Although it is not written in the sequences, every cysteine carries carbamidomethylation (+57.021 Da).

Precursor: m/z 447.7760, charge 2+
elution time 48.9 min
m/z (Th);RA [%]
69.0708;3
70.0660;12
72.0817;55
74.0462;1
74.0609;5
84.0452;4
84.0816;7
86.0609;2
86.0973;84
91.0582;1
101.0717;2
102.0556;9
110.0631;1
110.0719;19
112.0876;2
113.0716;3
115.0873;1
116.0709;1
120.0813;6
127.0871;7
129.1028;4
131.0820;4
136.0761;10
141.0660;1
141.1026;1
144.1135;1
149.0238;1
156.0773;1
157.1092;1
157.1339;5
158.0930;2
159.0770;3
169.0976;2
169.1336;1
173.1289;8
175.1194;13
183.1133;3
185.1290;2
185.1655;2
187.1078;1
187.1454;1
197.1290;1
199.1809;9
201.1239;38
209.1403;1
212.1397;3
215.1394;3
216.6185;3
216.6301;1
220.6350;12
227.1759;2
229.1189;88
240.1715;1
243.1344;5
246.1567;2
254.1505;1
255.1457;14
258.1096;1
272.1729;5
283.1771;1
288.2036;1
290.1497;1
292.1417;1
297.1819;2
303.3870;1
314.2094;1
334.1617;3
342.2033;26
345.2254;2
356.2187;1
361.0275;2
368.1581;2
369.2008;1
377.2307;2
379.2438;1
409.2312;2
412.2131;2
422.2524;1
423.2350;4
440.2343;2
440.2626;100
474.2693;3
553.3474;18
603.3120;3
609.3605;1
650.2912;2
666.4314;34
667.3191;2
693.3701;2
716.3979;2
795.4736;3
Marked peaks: 70.0660 Imm-P, 72.0817 Imm-V, 84.0452 Imm-E-H2O, 86.0973 Imm-L/I, 102.0556 Imm-E, 112.0876 Imm-R-NH3, 141.1026 internal PA-CO, 157.1092 y1-H2O+, 158.0930 y1-NH3+, 169.0976 internal PA, 175.1194 y1+, 199.1809 internal LL-CO, 201.1239 a2+, 215.1394 internal EL-CO, 220.6350 y4++, 227.1759 internal LL, 229.1189 b2+, 243.1344 internal EL, 255.1457 y2-NH3+, 272.1729 y2+, 314.2094 a3+, 342.2033 b3+, 356.2187 internal ELL, 422.2524 y4-H2O+, 423.2350 y4-NH3+, 440.2626 y4+, 553.3474 y5+, 666.4314 y6+, 795.4736 y7+
Candidate peptides:
  VELLPAPR (99%)
Calculated monoisotopic mass: 893.5335 Da | Error: +4.5 ppm | Cleavages seen: 6 of 7 | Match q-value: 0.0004 | Protein's organism: Methanococcus maripaludis | Observed mass: 893.537 Da | Stretches of unproven order: P5-A6

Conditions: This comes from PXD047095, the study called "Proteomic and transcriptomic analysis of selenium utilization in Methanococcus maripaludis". The sample was prepared from Methanococcus maripaludis. Experimental condition: strain: JJ (DSM 2067); genome: CP026606; material: cells; medium: McSe medium. The proteins had been digested by trypsin. Acquisition: HCD on Q Exactive.